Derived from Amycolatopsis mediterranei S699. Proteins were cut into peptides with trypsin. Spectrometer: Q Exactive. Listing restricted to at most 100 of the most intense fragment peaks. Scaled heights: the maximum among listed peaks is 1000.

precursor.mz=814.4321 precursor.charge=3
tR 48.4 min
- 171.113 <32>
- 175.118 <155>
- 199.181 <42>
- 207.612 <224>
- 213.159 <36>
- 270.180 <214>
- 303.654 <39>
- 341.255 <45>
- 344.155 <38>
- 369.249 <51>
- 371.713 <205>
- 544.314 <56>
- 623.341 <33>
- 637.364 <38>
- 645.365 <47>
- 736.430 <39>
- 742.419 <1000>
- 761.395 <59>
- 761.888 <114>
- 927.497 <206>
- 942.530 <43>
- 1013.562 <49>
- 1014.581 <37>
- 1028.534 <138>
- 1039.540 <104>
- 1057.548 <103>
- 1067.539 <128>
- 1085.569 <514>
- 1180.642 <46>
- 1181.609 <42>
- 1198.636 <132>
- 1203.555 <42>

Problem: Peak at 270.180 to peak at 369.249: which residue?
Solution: The step is 99.069; valine (V) has residue mass 99.068 and matches it.

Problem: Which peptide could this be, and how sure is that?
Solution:
  IGVVQGTVSDTWLGTNAPTAQAVR	0.99

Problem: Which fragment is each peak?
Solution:
| m/z | ion |
|---|---|
| 175.118 | y1 |
| 544.314 | y5 |
| 645.365 | y6 |
| 742.419 | y7 |
| 371.713 | y7 2+ |
| 927.497 | y9 |
| 1028.534 | y10 |
| 1085.569 | y11 |
| 1198.636 | y12 |
| 171.113 | b2 |
| 270.180 | b3 |
| 369.249 | b4 |
| 1057.548 | b11 |
| 1180.642 | y12-H2O |
| 1181.609 | y12-NH3 |
| 637.364 | b7-H2O |
| 736.430 | b8-H2O |
| 1039.540 | b11-H2O |
| 341.255 | a4 |
| 344.155 | GTNA internal |

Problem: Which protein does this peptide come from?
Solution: ABC transporter substrate-binding protein (RAM_46490, A0A9R0P7F7), residues 137 to 160.